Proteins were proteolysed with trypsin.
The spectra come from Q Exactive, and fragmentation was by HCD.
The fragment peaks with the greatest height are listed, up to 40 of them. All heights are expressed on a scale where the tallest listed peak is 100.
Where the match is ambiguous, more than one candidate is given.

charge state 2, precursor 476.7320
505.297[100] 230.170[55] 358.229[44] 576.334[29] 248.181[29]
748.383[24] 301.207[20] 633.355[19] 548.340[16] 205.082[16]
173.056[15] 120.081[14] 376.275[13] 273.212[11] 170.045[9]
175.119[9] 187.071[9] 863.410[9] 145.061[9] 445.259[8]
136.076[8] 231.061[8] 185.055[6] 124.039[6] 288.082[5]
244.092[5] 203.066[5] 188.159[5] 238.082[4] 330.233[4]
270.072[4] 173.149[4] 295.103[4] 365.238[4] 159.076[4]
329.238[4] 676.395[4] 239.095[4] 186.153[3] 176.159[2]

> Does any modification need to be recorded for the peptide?
Yes, this peptide has a TMT 6/10/11-plex tag on the N-terminus.

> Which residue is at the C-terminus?
That is alanine (A).

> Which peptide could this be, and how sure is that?
(tmt)-AGFAGDDA (almost certain)

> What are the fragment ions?
mz,ion
205.08,y2 +DA
301.21,b1 +(tmt)-A
358.23,b2 +G
505.30,b3 +F
576.33,b4 +A
633.36,b5 +G
748.38,b6 +D
863.41,b7 +D
187.07,y2-H2O
273.21,a1
330.23,a2
548.34,a4
145.06,internal GD-CO
173.06,internal GD
203.07,internal DD-CO
231.06,internal DD
244.09,internal AGD
288.08,internal GDD
120.08,immonium F
230.17,whole tag

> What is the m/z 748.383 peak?
Assignment for m/z 748.383: b6, i.e. the first 6 residues (AGFAGD), charge 1+.